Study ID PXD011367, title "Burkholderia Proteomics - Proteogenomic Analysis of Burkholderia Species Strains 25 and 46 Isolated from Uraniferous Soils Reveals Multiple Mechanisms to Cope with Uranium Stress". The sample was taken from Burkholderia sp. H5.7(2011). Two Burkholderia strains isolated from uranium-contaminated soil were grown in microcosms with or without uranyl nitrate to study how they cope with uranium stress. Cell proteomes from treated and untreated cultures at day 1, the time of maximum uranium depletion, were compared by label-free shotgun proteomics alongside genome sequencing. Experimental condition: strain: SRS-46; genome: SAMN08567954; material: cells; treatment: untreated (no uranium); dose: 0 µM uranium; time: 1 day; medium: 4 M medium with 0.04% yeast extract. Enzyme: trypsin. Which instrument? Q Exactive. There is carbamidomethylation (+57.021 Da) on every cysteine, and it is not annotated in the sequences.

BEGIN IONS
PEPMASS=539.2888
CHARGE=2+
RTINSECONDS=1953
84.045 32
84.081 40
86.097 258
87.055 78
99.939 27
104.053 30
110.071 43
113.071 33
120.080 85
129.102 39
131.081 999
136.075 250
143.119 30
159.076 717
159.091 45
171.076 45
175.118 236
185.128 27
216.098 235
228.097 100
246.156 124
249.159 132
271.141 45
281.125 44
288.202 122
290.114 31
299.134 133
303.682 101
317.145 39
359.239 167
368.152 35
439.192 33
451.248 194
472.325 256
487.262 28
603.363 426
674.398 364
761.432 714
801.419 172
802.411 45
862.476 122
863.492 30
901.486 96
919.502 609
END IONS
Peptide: SAGTSAMLLAR
Reliability: near certain
Modifications: none | Formula: C44H80N14O15S | Calculated monoisotopic mass: 1076.5648 Da | Precursor mass error: -1.7 ppm | Explained intensity: 78% | Bond coverage: 9 of 10 | Residues whose order the peaks leave open: S1-A2
Fragment matches: 175.118 -> y1; 246.156 -> y2; 359.239 -> y3; 472.325 -> y4; 603.363 -> y5; 674.398 -> y6; 761.432 -> y7; 862.476 -> y8; 919.502 -> y9; 159.076 -> b2; 216.098 -> b3; 317.145 -> b4; 901.486 -> y9-H2O; 451.248 -> y9-H2O 2+; 487.262 -> y10-NH3 2+; 299.134 -> b4-H2O; 131.081 -> a2; 185.128 -> internal LA; 290.114 -> internal SAM; 86.097 -> L/I immonium; 104.053 -> M immonium